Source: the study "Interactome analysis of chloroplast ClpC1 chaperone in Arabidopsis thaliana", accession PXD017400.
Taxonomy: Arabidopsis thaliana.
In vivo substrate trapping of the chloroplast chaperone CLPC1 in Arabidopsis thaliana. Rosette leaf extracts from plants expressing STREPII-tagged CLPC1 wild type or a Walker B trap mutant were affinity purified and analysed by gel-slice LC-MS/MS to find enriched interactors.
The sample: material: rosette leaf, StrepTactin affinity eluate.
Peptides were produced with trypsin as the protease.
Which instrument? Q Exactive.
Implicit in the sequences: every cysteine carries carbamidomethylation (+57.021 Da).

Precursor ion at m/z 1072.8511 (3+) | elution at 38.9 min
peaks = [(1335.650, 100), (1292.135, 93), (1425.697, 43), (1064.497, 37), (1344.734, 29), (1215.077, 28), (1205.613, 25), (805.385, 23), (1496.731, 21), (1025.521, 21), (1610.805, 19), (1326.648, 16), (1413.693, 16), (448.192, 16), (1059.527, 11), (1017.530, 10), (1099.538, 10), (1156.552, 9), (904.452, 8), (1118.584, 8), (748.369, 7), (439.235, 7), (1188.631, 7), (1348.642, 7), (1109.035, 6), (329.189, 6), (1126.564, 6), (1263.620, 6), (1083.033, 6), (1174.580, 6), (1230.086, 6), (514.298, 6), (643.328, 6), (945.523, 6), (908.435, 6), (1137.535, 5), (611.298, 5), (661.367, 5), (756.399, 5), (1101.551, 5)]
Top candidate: DFQGVSPSSFDGNGNYSIGVKDQGVFPEIR (prob. 90%)
Modifications: none; Formula: C142H210N38O48; Mass error: +4.8 ppm; Explained intensity: 50%; Protein: Large ribosomal subunit protein uL5c (RPL5, O04603); Position in protein: 168-197; Species: Arabidopsis thaliana; Measured neutral mass: 3215.531 Da
Peak labels: y25(2+) 1335.65 | y24(2+) 1292.14 | y12 1344.73 | y19(2+) 1025.52 | y25-18(2+) 1326.65 | y27(2+) 1413.69 | b4 448.19 | y21(2+) 1156.55 | y10 1188.63 | y20(2+) 1083.03 | y4 514.30 | y8 945.52 | y5 661.37